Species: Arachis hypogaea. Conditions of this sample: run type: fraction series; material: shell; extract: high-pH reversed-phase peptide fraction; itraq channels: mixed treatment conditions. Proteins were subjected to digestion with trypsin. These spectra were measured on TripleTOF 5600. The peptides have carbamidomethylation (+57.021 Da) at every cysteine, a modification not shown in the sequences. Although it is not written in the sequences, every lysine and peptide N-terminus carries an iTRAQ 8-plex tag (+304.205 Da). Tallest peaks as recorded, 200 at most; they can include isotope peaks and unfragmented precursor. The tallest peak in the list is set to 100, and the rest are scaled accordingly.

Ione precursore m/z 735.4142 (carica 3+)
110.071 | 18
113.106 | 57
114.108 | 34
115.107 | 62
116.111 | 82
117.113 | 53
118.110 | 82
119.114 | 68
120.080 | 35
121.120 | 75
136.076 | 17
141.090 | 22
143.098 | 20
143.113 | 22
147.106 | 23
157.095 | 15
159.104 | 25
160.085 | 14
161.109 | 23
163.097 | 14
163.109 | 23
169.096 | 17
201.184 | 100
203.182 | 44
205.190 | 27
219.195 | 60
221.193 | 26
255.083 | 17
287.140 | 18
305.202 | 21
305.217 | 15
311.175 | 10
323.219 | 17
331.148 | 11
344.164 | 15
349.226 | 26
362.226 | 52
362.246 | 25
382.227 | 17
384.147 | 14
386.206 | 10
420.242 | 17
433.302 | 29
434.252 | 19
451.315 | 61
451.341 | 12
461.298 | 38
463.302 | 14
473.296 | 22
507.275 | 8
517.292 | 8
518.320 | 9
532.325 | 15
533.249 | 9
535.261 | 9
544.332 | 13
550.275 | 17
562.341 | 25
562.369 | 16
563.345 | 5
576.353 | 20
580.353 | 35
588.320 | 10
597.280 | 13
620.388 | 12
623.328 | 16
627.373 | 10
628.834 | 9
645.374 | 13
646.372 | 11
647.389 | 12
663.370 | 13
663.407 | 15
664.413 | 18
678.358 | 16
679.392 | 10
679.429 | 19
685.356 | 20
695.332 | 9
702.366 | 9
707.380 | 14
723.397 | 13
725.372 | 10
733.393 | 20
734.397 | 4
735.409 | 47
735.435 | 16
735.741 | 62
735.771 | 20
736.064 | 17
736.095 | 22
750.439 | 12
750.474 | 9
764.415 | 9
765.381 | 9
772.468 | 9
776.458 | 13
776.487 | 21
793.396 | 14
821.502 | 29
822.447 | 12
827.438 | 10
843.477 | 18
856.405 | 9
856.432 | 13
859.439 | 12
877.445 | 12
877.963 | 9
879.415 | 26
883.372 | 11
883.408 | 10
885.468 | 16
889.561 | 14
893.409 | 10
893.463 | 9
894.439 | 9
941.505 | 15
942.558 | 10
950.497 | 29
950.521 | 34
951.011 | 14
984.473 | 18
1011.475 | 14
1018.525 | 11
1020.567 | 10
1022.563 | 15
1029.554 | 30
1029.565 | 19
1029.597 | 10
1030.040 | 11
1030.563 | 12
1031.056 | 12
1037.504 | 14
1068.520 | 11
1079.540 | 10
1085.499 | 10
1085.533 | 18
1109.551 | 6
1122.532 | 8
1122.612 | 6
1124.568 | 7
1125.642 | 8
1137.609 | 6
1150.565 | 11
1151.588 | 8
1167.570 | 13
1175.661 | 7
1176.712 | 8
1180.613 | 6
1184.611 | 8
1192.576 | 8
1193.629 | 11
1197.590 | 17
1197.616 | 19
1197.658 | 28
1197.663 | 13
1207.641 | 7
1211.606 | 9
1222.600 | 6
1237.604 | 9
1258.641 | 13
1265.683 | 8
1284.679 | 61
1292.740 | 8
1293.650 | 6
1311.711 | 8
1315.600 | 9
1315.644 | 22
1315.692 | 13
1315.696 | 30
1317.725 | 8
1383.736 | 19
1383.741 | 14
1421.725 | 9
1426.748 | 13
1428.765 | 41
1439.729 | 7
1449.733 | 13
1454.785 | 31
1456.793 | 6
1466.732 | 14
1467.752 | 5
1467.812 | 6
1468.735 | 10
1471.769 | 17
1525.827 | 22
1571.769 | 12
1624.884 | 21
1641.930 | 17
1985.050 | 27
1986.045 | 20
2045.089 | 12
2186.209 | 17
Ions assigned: y1 +K (451.315), y2 +E (580.353), y3 +V (679.429), y4 +A (750.474), y5 +A (821.502), y10 (1258.641), y11 +G (1315.692), y12 +I (1428.765), b2 +GV (461.298), b3 +T (562.341), b4 +T (663.407), b5 +I (776.487), b6 +I (889.561), b10 (1197.658), b11 +S (1284.679), b12 +V (1383.741), b13 +A (1454.785), b14 +A (1525.827), b15 +V (1624.884), y9-17 (1184.611), b3-18 (544.332), a2 (433.302), tag reporter (113.106), tag reporter (114.108), tag reporter (115.107), tag reporter (116.111), tag reporter (117.113), tag reporter (118.110), tag reporter (119.114), tag reporter (121.120), b3 isotope (563.345)
Possible peptides:
1. GVTTIIGGGDSVAAVEK and a sodium ion in place of a proton (+21.982 Da), position not fixed by the fragments (probable)